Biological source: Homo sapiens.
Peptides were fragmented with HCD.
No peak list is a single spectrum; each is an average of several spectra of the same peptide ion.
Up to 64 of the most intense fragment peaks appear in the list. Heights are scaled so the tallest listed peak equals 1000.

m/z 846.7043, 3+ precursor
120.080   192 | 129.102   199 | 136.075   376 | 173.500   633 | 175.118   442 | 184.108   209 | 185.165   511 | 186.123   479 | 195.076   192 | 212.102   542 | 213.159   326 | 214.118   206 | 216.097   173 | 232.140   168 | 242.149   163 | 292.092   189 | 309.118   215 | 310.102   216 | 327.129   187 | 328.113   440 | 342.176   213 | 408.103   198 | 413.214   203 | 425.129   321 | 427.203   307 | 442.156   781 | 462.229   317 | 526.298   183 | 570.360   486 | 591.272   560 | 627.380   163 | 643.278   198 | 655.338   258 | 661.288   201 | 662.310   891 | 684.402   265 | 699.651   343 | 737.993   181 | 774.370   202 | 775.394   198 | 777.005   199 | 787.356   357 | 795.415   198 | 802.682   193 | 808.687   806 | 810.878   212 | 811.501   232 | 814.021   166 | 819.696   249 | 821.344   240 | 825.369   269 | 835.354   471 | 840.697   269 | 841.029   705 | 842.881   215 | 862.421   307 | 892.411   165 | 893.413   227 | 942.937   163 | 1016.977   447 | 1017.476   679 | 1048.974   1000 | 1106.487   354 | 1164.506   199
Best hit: NPDDPDTVDVIM[Oxidation]HM[Oxidation]LDRDHDR - 90%
Elemental formula: C102H160N32O40S2; Cleavages seen: 9 of 20; Source protein: Filaggrin-2 (FLG2, Q5D862); Protein positions: 47-67; Taxon: Homo sapiens
Identified fragments: 175.118 y1, 184.108 a2, 195.076 b2-NH3, 212.102 b2, 309.118 b3-H2O, 310.102 b3-NH3, 327.129 b3, 328.113 internal-PDD, 425.129 b4-NH3, 427.203 y3, 442.156 b4, 737.993 y18+++, 808.687 y20+++, 810.878 y13-CH4SO++, 825.369 p-CH4SO+++, 840.697 p-H2O+++, 841.029 p-NH3+++, 842.881 y13++, 892.411 y14++, 942.937 y15++, 1016.977 y17-CH4SO++, 1017.476 y17-CH4SO++ isotope, 1048.974 y17++, 1106.487 y18++, 1164.506 b11-NH3